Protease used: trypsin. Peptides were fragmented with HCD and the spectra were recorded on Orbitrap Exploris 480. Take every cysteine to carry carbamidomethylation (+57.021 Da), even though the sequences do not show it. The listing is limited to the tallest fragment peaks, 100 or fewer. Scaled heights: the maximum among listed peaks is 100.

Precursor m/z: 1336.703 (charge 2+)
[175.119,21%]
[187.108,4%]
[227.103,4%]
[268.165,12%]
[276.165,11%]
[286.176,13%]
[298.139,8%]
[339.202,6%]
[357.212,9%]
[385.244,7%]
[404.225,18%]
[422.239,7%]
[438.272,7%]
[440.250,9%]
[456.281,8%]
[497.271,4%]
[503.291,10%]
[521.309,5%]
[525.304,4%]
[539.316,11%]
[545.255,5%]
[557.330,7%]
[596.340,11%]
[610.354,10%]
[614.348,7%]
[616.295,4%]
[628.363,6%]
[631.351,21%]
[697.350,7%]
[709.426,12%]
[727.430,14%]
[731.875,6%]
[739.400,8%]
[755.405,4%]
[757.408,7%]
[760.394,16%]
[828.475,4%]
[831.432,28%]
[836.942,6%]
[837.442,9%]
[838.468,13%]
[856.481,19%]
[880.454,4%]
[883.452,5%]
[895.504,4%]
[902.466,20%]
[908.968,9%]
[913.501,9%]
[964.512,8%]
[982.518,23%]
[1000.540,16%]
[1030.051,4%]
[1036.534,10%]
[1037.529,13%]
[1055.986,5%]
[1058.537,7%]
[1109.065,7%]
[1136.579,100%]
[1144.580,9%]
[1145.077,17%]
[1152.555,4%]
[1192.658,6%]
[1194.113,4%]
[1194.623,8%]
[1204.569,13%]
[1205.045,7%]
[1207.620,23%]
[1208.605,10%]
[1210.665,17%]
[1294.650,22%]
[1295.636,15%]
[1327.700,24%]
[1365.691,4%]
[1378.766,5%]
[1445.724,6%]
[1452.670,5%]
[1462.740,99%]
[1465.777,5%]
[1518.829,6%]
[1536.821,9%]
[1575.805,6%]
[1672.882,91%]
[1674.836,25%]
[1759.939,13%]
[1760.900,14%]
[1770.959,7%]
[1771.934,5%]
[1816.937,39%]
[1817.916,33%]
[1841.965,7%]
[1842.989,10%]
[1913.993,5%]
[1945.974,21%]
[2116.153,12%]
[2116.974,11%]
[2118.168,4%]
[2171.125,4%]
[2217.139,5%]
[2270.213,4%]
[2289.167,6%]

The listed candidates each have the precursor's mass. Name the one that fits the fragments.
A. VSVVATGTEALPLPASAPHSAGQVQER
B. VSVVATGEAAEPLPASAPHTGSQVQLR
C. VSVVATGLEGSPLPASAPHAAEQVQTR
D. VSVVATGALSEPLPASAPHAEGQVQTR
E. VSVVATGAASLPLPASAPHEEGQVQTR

VSVVATGLEGSPLPASAPHAAEQVQTR (C). Matched b and y ions: 13 for A, 13 for B, 44 for C, 17 for D and 17 for E.

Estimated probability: 0.99
Fragment matches:
1136.579,y(10)+
1462.740,y(14)+
1672.882,y(16)+
1816.937,y(18)+
831.432,y(7)+
1327.700,prec-H2O++
1207.620,y(11)+
982.518,b(11)-H2O+
1294.650,y(12)+
175.119,y(1)+
631.351,y(5)+
1945.974,y(19)+
902.466,y(8)+
856.481,b(9)+
404.225,y(3)+
1210.665,b(13)+
1145.077,y(23)++ 13C
760.394,y(6)+
1000.540,b(11)+
727.430,b(8)+
286.176,b(3)+
838.468,b(9)-H2O+
1759.939,y(17)+
709.426,b(8)-H2O+
268.165,b(3)-H2O+
596.340,b(7)-H2O+
539.316,b(6)-H2O+
276.165,y(2)+
503.291,y(4)+
913.501,b(10)+
1536.821,b(17)+
1144.580,y(23)++
837.442,y(16)++ 13C
908.968,y(18)++
357.212,int SVVA
1194.623,y(24)++ 13C
456.281,b(5)+
1770.959,b(19)+
614.348,b(7)+
1058.537,y(21)++
1109.065,y(22)++
1841.965,b(20)+
438.272,b(5)-H2O+
557.330,b(6)+
385.244,b(4)+
1192.658,b(13)-H2O+
836.942,y(16)++
1575.805,y(15)+
1518.829,b(17)-H2O+
1445.724,y(14)-NH3+
731.875,y(14)++
1378.766,b(15)+
1465.777,b(16)+
2217.139,y(22)+
187.108,b(2)+
880.454,y(17)++
1194.113,y(24)++
1365.691,y(13)+
1030.051,y(20)++
895.504,b(10)-H2O+